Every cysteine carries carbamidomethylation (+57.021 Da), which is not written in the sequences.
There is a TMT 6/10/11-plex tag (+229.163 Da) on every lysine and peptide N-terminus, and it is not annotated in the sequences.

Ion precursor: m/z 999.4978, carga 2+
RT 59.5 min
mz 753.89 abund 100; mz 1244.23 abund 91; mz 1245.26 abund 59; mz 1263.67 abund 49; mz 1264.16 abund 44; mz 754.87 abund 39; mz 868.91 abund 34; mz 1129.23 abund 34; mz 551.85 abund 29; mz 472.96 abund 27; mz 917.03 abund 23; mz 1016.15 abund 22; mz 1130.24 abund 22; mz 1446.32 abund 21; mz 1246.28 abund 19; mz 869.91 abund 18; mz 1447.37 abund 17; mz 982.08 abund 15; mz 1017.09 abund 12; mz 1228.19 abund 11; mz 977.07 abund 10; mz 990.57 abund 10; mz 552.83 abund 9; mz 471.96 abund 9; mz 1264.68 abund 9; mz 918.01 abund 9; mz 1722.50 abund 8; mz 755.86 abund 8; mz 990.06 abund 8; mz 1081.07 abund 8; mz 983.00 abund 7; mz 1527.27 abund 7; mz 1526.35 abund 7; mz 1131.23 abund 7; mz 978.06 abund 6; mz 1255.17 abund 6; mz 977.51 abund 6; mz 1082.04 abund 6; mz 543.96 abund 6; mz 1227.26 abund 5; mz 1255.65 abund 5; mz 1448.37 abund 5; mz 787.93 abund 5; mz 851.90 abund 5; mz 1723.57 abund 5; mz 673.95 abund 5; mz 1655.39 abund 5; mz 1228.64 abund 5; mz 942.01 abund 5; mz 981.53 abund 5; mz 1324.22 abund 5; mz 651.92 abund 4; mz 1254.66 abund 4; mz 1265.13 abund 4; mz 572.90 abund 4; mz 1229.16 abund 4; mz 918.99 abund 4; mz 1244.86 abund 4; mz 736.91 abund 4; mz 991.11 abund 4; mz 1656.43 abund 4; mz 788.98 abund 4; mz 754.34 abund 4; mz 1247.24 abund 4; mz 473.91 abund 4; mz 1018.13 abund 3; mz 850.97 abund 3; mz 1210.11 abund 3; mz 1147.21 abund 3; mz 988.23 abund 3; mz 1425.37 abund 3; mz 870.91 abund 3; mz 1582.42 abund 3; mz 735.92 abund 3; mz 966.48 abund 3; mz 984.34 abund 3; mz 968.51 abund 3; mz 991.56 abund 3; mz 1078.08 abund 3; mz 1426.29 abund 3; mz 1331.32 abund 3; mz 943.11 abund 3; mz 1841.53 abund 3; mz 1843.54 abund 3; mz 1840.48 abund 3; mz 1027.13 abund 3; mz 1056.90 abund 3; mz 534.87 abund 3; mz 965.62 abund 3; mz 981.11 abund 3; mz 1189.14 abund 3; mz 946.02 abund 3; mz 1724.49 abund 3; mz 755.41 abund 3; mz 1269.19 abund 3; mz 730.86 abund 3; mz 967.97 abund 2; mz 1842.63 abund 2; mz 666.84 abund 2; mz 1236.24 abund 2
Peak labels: y6 at 753.89; b9 at 1244.23; y7 at 868.91; b8 at 1129.23; y4 at 551.85; b6 at 917.03; b7 at 1016.15; b8 M+1 at 1130.24; b11 at 1446.32; y7 M+1 at 869.91; b11 M+1 at 1447.37; y8 at 982.08; b7 M+1 at 1017.09; y4 M+1 at 552.83; b2 at 471.96; b6 M+1 at 918.01; b13 at 1722.50; y9 at 1081.07; y8 M+1 at 983.00; y13 M+1 at 1527.27; y13 at 1526.35; y9 M+1 at 1082.04; b9-NH3 at 1227.26; b13 M+1 at 1723.57; b4 at 673.95; y14 at 1655.39; y11 at 1324.22; b3 at 572.90; y6-NH3 at 736.91; y14 M+1 at 1656.43; y7-H2O at 850.97; y10 at 1210.11; y12 at 1425.37; y6-H2O at 735.92; y12 M+1 at 1426.29; b10 at 1331.32; y4-NH3 at 534.87; y5 at 666.84
Sequence: LETTNEVIDSDFETR
Probability correct: 0.99
Modified residues: only the fixed ones | Calculated mass: 1996.9792 Da | Backbone bonds with an ion: 12 of 14 | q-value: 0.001 | Precursor neutral mass: 1996.981 Da | Order taken from the database: F12-E13, T14-R15

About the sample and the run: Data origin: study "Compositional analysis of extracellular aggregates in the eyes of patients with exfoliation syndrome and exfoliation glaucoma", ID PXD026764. Sample organism: Homo sapiens. Capsules decellularized, lysed in SDS, S-trap trypsin digestion, TMT 11-plex labeling, pH 9 reversed-phase step elution by ACN percentage, then low-pH C18 nanoLC on Orbitrap Fusion with MS3 reporter detection. Experimental condition: material: lens capsule; fraction: 17% acetonitrile elution step. Proteins were cut into peptides with trypsin. Which instrument and fragmentation? Orbitrap Fusion and CID. Low-resolution MS/MS; allow 0.5 m/z on fragment masses.